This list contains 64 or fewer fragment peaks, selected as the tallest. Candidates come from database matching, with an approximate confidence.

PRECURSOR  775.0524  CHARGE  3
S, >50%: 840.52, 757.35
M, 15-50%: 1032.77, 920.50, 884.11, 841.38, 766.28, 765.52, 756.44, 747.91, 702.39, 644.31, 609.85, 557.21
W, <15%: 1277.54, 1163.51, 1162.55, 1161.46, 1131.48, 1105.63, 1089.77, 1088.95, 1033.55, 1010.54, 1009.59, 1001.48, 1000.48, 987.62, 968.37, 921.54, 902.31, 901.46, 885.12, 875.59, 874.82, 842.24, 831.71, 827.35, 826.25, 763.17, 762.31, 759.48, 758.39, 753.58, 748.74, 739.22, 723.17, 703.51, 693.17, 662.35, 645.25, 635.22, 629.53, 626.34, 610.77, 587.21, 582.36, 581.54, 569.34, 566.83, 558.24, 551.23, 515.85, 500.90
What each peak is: 500.90 -> b9++, 557.21 -> y5, 558.24 -> y5 iso1, 609.85 -> b11++, 626.34 -> y6-H2O, 644.31 -> y6, 645.25 -> y6 iso1, 662.35 -> y12++, 702.39 -> b13++, 757.35 -> y7, 758.39 -> y7 iso1, 827.35 -> y15++, 840.52 -> b15++, 884.11 -> b16++, 901.46 -> b8, 920.50 -> y8, 921.54 -> y8 iso1, 968.37 -> b18++, 1000.48 -> b9, 1001.48 -> b9 iso1, 1032.77 -> b19++, 1088.95 -> b20++, 1105.63 -> y10, 1131.48 -> b10
Proposed peptides:
* RPTEVSC[Carbamidomethyl]AVMSGQYLSPAELK (0.99)
Modifications: carbamidomethylation on C7
Formula: C99H163N27O33S2
Calculated monoisotopic mass: 2322.1348 Da
Precursor mass error: +0.2 ppm
Explained intensity: 59%
Source protein: Uncharacterized protein (CHLRE_06g272850v5, A8HVP7)
Species: Chlamydomonas reinhardtii
Precursor neutral mass: 2322.135 Da
Order taken from the database: R1-S6, C7-A8, G12-Q13, P17-A18

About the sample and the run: Source organism: Chlamydomonas reinhardtii. Co-fractionation mass spectrometry (CF-MS) of Chlamydomonas reinhardtii native protein extracts, used to find conserved plant protein complexes. Whole-organism extract of strain UTEX 90 was separated by size exclusion and by ion exchange chromatography. An attempted nuclear extract of the cell-wall-less strain UTEX 2337 was separated by size exclusion. Each fraction was analysed by LC-MS/MS. The sample: run type: fraction series; strain: UTEX 2337 (cell wall-less); material: whole cells; extract: nuclear extract (CelLytic PN kit); method: size exclusion fractionation (BioSep-SEC-s4000), Orbitrap Fusion; fraction: 14. Proteolytic enzyme: trypsin. Fragment m/z values are accurate only to about 0.5.